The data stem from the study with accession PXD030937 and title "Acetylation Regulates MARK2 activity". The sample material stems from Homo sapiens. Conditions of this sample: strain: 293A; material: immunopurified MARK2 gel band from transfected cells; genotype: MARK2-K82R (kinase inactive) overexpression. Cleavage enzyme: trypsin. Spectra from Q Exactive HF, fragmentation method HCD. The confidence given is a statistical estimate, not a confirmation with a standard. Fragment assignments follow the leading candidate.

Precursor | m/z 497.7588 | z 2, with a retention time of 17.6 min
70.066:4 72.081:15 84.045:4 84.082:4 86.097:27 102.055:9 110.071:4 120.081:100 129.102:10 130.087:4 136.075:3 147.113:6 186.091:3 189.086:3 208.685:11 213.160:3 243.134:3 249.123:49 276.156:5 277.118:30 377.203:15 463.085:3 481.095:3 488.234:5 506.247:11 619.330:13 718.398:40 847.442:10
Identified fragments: 120.08 -> immonium F | 249.12 -> a2 | 718.40 -> y6 | 277.12 -> b2 | 86.10 -> immonium L/I | 377.20 -> y3 | 72.08 -> immonium V | 619.33 -> y5 | 506.25 -> y4 | 847.44 -> y7 | 129.10 -> y1-H2O | 102.06 -> immonium E | 147.11 -> y1 | 488.23 -> y4-H2O | 276.16 -> y2 | 84.05 -> immonium E-H2O | 130.09 -> y1-NH3 | 84.08 -> immonium K-NH3 | 213.16 -> internal VI | 243.13 -> internal IE
Sequences that fit:
1. FEVIETEK (confidence 99%)
PTMs: none; Mass error: +1.2 ppm; Share of listed intensity explained: 91%; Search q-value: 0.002; Observed mass: 993.503 Da; Peptide ends: one end was not made by the enzyme; Residues whose order the peaks leave open: none